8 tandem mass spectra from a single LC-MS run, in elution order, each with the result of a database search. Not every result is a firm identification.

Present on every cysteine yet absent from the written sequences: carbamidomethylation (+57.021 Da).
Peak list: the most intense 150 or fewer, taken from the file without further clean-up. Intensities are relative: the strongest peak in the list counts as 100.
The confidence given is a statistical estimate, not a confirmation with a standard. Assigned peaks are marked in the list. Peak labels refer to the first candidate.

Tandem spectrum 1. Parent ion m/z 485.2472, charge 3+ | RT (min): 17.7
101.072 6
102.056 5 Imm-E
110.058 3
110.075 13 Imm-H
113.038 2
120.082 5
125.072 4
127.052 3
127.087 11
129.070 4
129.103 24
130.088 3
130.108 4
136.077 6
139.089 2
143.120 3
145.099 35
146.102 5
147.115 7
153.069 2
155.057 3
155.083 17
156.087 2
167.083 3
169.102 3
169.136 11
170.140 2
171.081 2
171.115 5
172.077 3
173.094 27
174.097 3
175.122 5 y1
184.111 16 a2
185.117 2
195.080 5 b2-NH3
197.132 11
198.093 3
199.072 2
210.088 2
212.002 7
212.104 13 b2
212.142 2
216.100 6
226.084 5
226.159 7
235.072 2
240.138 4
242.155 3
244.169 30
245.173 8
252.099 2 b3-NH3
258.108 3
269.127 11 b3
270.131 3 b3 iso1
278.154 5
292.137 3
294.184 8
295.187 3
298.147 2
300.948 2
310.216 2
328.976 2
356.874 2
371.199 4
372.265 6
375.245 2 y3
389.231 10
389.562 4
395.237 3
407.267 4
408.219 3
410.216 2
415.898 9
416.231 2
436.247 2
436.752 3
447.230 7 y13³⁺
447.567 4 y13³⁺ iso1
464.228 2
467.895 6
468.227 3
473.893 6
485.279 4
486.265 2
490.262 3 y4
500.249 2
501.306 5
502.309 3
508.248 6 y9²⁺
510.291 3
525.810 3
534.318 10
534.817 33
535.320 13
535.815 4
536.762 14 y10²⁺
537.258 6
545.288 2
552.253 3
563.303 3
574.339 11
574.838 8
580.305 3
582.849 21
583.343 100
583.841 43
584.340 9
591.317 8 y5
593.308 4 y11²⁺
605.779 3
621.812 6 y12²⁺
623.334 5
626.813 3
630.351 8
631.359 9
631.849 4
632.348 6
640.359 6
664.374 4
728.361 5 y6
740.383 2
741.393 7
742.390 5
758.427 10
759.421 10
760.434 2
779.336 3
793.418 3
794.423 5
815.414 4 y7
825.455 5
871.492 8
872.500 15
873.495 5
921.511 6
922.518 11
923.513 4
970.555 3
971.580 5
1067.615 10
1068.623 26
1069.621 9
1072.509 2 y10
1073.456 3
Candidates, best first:
- NPGLGAESHTDSLR (confidence 90%)
Explained intensity: 13%

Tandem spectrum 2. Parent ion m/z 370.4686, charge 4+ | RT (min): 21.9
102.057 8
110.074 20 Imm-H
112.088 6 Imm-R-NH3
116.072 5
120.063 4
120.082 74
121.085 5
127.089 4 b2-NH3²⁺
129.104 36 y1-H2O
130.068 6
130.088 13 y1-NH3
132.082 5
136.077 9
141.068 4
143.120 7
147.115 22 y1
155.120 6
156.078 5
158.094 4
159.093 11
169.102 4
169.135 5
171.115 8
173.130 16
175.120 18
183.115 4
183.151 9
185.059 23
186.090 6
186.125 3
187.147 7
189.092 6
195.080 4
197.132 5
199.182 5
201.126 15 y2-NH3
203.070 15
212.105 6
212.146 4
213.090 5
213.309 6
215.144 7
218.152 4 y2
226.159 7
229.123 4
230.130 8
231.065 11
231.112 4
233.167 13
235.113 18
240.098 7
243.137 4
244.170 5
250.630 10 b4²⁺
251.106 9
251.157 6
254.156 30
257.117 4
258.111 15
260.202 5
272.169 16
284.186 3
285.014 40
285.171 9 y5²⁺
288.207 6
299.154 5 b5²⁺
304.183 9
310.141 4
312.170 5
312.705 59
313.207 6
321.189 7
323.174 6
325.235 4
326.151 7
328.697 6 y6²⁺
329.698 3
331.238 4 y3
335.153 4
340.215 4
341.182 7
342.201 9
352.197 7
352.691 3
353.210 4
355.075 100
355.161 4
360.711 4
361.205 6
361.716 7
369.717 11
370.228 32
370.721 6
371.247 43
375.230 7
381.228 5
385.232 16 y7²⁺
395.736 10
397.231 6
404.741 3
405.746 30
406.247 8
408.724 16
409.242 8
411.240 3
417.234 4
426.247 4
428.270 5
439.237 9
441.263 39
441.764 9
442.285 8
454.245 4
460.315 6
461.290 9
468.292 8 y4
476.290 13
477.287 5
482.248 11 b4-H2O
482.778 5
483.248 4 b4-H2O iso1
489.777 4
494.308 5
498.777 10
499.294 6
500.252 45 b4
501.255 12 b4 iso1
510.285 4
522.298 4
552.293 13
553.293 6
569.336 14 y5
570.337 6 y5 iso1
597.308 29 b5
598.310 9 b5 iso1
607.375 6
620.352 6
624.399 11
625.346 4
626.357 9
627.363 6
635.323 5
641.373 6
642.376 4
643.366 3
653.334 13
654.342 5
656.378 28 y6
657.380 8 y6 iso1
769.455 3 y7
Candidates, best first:
- LRDDPIISTHLAK (confidence 99%)
Explained intensity: 22%

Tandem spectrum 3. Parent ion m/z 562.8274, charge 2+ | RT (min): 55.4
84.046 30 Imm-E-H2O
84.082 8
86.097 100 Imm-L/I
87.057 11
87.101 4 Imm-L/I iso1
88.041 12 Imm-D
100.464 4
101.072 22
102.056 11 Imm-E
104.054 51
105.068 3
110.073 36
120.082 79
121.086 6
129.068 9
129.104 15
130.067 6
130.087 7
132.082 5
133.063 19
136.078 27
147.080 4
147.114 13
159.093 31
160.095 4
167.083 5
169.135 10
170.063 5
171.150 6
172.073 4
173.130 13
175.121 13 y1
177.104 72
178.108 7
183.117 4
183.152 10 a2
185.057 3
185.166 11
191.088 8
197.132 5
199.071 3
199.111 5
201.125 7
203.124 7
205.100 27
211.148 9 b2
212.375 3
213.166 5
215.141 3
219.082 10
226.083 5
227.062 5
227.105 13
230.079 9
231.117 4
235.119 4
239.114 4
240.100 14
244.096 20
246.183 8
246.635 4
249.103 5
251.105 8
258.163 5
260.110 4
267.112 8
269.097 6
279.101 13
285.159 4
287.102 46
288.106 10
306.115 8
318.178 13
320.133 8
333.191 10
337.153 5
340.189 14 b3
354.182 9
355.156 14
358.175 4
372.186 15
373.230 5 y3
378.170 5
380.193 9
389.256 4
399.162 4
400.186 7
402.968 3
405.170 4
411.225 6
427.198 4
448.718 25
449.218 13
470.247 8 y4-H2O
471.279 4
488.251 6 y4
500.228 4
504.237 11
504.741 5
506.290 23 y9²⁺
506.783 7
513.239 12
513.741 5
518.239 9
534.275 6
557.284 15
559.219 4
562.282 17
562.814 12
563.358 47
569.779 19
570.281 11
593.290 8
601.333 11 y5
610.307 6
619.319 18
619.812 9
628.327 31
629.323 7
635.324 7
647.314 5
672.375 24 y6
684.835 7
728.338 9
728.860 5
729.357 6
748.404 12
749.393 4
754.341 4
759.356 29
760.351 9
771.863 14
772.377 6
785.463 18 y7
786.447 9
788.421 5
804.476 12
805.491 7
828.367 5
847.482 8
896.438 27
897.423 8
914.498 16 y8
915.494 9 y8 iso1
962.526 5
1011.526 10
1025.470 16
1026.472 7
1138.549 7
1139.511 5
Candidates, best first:
- LPELALDTPR (confidence 90%)
Explained intensity: 18%

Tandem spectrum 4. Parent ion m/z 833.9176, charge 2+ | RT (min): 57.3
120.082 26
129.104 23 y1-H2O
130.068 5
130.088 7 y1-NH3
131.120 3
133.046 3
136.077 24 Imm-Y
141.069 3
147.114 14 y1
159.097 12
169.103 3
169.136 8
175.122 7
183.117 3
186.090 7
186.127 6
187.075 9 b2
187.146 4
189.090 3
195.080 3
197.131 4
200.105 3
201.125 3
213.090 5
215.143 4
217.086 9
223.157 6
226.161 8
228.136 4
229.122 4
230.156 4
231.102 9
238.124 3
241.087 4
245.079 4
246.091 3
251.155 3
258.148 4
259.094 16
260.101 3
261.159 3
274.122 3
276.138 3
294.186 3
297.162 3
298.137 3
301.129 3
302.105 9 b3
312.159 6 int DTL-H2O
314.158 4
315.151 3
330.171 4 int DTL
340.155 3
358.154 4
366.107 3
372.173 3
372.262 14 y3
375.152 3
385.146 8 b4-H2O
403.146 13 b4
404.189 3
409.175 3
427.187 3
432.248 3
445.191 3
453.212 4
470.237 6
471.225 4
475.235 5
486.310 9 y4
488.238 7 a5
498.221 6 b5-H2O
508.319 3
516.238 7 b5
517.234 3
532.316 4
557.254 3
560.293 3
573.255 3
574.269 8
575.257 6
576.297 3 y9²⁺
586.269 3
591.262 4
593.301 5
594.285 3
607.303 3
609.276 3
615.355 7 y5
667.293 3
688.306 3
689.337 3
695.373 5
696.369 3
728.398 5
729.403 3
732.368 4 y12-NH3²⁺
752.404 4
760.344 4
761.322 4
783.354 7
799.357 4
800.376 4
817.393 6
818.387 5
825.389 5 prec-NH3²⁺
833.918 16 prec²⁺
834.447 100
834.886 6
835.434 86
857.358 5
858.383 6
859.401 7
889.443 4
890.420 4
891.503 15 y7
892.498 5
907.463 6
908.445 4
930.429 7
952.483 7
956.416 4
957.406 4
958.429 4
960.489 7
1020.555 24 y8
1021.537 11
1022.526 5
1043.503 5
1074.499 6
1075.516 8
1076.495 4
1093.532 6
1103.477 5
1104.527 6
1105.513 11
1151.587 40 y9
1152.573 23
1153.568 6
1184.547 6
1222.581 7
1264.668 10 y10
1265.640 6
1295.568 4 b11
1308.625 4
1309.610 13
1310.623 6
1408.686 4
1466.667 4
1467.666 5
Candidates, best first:
- GEDTLMEYLENPKK (confidence 99%)
Explained intensity: 26%

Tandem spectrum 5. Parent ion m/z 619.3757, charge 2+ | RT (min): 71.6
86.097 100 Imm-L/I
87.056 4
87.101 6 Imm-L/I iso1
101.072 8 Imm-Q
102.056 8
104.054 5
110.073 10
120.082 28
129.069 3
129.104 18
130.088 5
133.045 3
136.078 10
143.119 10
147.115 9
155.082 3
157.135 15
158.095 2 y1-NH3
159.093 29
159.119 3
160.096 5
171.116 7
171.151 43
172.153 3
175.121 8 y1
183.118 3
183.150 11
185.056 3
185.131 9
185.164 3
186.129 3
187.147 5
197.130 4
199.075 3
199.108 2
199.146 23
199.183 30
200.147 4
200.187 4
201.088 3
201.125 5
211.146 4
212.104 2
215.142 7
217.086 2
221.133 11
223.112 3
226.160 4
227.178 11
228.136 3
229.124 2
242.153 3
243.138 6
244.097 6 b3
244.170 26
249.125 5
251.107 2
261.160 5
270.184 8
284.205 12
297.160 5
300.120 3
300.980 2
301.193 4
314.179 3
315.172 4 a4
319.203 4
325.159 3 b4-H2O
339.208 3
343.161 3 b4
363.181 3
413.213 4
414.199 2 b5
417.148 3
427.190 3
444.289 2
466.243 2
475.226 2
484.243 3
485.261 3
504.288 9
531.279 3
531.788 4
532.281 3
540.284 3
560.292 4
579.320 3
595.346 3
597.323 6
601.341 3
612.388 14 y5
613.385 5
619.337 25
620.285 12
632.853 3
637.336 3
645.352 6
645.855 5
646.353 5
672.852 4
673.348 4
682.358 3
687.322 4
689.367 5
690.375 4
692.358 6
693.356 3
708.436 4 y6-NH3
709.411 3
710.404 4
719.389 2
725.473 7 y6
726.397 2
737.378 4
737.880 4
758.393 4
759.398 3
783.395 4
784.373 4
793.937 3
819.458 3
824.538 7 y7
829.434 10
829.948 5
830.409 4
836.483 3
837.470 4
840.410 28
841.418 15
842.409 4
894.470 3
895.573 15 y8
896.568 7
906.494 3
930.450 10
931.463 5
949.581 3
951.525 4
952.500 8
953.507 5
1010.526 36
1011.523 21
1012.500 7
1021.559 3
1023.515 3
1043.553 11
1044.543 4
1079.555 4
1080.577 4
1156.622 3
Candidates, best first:
- ADGVAVIPVLQR (confidence 65%)
- another sequence or form (confidence 35%)

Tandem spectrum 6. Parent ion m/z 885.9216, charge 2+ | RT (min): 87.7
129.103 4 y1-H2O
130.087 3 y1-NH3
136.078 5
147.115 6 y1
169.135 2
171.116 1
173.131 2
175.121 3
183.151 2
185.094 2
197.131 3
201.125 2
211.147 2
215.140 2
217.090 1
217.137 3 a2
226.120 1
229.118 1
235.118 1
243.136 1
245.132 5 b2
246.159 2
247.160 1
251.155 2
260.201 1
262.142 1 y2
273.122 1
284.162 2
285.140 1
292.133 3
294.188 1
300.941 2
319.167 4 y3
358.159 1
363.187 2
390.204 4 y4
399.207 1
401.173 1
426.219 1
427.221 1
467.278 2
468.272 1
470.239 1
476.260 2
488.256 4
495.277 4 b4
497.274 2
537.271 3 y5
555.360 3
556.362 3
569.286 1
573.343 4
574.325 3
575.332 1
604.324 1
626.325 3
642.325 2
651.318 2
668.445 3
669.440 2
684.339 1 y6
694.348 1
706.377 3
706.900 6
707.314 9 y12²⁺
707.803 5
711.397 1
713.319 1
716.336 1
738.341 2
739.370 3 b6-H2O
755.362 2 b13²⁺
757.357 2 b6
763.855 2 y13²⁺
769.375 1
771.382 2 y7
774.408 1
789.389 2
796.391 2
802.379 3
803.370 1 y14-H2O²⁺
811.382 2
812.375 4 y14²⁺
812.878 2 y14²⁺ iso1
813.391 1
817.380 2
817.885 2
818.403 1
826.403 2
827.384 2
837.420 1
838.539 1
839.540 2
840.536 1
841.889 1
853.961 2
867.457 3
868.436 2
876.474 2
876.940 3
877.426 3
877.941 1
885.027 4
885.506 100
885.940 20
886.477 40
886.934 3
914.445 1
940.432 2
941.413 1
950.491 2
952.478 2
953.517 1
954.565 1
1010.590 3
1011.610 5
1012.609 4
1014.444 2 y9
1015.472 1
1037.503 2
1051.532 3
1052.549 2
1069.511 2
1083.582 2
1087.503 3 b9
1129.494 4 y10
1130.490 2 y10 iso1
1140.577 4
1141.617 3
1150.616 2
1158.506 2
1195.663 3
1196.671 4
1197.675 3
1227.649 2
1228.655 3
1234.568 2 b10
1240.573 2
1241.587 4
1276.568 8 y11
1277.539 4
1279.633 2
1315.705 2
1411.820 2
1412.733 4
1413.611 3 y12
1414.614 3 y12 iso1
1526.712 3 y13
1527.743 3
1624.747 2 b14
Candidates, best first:
- FPLHFDENSFFAGDK (confidence 99%)
Explained intensity: 19%

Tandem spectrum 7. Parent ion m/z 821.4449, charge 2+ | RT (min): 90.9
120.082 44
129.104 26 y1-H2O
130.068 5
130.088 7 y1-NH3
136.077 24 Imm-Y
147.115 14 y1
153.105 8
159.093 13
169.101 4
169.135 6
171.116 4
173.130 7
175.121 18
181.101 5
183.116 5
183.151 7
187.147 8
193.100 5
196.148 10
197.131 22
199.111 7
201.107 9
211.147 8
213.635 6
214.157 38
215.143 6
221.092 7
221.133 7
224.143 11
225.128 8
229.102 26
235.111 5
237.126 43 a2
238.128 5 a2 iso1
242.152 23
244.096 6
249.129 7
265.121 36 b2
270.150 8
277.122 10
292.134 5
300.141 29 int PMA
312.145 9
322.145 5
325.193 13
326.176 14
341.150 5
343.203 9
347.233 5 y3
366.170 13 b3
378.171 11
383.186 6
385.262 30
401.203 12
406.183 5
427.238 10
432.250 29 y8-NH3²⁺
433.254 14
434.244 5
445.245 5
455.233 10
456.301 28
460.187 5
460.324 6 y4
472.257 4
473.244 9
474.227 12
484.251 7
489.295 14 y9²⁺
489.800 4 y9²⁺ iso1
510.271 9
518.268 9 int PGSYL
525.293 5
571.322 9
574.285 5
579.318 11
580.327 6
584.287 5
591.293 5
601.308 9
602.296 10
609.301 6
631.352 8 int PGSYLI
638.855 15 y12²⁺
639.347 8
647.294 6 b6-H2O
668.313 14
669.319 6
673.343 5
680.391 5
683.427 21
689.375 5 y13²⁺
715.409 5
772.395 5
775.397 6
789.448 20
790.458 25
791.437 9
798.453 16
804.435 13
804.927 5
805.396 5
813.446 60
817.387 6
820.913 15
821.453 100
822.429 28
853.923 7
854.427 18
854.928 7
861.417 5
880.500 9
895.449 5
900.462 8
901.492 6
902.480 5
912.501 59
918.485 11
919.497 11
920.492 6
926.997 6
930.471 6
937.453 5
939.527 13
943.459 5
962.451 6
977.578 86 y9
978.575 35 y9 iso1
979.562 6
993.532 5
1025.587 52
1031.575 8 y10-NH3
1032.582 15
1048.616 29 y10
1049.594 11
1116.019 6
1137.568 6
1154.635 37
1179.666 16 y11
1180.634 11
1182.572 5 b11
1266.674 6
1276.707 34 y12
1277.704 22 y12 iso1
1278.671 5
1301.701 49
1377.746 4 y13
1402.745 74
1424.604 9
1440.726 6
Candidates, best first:
- TYTPMAPGSYLISIK (confidence 99%)
Explained intensity: 26%

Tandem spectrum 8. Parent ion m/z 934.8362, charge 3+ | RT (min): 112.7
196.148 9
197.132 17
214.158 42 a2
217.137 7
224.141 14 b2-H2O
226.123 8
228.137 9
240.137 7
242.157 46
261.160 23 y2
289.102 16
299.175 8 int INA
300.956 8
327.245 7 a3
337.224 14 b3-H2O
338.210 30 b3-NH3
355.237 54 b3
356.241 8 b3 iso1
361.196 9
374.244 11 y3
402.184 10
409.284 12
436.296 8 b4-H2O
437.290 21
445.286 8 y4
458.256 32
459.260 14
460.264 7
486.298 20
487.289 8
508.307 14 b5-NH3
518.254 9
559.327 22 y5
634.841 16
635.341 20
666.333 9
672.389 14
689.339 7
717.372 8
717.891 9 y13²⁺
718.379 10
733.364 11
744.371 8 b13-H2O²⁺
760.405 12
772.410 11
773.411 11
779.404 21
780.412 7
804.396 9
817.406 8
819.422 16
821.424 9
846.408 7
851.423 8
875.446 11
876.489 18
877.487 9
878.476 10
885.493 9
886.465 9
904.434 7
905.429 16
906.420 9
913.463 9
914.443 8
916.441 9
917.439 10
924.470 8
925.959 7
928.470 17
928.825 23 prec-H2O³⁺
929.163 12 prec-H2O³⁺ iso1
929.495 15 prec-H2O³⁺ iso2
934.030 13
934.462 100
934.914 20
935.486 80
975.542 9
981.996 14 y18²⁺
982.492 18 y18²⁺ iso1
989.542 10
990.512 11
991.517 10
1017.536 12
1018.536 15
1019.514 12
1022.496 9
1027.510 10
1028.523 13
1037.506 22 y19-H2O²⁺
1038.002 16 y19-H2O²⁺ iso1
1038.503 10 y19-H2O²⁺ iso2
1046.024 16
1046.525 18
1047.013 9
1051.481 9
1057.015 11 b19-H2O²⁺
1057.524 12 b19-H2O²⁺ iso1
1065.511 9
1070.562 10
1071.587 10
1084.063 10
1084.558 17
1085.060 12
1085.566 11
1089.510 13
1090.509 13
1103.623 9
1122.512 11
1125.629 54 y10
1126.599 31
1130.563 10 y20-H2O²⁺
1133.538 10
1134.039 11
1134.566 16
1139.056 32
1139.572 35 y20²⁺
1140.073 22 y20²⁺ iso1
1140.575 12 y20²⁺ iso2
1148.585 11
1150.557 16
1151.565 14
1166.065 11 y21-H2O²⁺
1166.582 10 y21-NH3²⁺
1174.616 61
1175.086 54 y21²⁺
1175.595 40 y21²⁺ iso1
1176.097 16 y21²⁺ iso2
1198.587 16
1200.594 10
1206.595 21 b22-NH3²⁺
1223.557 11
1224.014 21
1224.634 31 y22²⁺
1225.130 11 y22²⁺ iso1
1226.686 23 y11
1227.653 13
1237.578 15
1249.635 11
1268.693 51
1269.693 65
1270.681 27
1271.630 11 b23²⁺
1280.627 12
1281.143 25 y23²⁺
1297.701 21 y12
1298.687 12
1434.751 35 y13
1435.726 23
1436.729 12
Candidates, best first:
- QLLVAWQ[+0.9840]DQEGVHATPENLINALNK (confidence 75%)
- QLLVAWQDQ[+0.9840]EGVHATPENLINALNK (confidence 10%)
- QLLVAWQDQEGVHATPENLINALNK selected as M+1 (confidence 10%)

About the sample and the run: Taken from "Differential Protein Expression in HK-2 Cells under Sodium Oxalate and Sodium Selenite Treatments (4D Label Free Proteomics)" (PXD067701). In terms of species, the sample is from Homo sapiens. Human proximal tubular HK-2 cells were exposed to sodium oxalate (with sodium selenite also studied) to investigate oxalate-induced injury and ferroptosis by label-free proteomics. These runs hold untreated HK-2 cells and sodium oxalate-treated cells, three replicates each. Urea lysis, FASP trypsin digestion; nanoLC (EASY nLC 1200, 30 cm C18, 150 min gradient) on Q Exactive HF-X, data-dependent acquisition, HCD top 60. Experimental condition: strain: HK-2; material: cells; treatment: sodium oxalate. Protease: trypsin. Fragmentation mode: HCD.